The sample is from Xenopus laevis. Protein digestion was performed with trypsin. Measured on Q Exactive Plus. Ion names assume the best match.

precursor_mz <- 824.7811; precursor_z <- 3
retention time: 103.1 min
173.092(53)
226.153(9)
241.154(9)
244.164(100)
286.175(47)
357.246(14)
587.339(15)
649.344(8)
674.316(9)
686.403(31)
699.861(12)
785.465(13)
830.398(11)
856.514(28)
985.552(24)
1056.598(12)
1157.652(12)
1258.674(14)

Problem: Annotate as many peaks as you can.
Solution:
mz,ion
244.164,y2
357.246,y3
587.339,y5
686.403,y6
785.465,y7
856.514,y8
985.552,y9
1056.598,y10
1157.652,y11
1258.674,y12
173.092,b2
286.175,b3
674.316,b7
830.398,b9
226.153,y2-H2O

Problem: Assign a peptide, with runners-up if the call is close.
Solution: TALMDAAGVASLLTTAEAVVTEIPK (very strong, 99%)

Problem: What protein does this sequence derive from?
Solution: 60 kDa heat shock protein, mitochondrial (hspd1.S, Q6IP60), residues 527 to 551; number of other genes with the same peptide: 2.

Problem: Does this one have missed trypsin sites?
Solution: The peptide contains none.

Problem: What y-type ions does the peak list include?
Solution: y2, y3, y5, y6, y7, y8, y9, y10, y11 and y12.